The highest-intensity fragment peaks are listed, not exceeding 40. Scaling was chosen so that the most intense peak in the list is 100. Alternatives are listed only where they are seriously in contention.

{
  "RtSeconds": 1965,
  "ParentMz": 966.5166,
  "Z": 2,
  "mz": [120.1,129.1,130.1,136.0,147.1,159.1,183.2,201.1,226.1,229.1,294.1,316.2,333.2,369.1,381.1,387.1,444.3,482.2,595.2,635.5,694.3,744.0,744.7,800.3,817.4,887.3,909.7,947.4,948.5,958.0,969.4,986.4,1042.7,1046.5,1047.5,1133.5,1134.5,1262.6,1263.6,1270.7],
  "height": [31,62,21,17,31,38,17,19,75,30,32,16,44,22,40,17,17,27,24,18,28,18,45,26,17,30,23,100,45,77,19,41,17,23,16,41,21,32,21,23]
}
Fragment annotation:
- 129.1: y1-H2O
- 744.7: y12^2
- 333.2: y2
- 159.1: imm(W)
- 1262.6: y10
- 120.1: imm(F)
- 147.1: y1
- 694.3: y5
- 800.3: b14^2
- 1046.5: y8-H2O
- 1263.6: y10+i
- 744.0: b13^2
- 1047.5: y8-H2O+i
- 316.2: y2-NH3
Assignment: ESLDPKPTIWAFTLWK
Probability correct: 90%
Mods: none
Elemental formula: C94H138N20O24
Mass error: -0.3 ppm
Share of listed intensity explained: 34%
Protein match: SD06626p (Chro, Q8T9D1)
Order not shown by the fragments: E1-D4, P5-K6, P7-A11, F12-T13

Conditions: The study covers Drosophila melanogaster and Homo sapiens. Sample details: strain: S2. Digestion was done with trypsin. The peptides were measured on Orbitrap Fusion. Fragments were measured at unit resolution, so match them within 0.5 m/z.